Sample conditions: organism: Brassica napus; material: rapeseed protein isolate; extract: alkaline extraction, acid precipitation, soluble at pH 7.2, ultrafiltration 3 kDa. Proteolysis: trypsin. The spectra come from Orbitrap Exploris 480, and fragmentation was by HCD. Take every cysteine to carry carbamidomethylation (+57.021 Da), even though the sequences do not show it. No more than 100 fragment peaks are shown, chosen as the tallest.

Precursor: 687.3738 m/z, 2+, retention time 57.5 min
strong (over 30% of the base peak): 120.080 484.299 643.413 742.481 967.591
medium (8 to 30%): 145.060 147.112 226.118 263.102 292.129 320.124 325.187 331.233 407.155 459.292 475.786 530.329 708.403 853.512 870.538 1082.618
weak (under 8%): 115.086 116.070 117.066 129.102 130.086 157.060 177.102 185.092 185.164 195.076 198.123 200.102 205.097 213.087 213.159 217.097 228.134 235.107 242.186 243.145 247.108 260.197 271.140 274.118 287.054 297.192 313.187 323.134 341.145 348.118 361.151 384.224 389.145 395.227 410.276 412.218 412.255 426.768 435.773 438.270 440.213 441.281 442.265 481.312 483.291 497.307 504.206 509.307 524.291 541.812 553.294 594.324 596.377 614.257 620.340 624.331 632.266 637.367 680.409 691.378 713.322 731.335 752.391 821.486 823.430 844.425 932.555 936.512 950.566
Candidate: SGFDPQVLAQALK [high, 99%]
Formula: C62H100N16O19
Intensity explained: 90%
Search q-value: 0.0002
Neutral mass: 1372.733 Da
Cleavage: one end was not made by the enzyme
Stretches of unproven order: S1-G2
Fragment annotation: 117.066 a2, 120.080 imm F, 129.102 y1-18, 130.086 y1-17, 145.060 b2, 147.112 y1, 177.102 internal GF-28, 185.092 internal DP-28, 185.164 internal VL-28, 198.123 internal PQ-28, 200.102 internal AQ, 205.097 internal GF, 213.087 internal DP, 213.159 internal VL, 226.118 internal PQ, 228.134 internal QV, 235.107 internal FD-28, 242.186 y2-18, 260.197 y2, 263.102 internal FD, 271.140 internal AQA, 274.118 b3-18, 292.129 b3, 313.187 internal LAQ, 320.124 internal GFD, 325.187 internal PQV, 331.233 y3, 341.145 internal DPQ, 384.224 internal LAQA, 389.145 b4-18, 407.155 b4, 412.255 internal QVLA, 435.773 y8^2, 438.270 internal PQVL, 440.213 internal DPQV, 441.281 y4-18, 442.265 y4-17, 459.292 y4, 475.786 y9-17^2, 484.299 y9^2, 504.206 b5, 509.307 internal PQVLA, 530.329 y5, 541.812 y10^2, 614.257 b6-18, 632.266 b6, 637.367 internal PQVLAQ, 643.413 y6, 713.322 b7-18, 731.335 b7, 742.481 y7, 844.425 b8, 853.512 y8-17, 870.538 y8, 950.566 y9-17, 967.591 y9, 1082.618 y10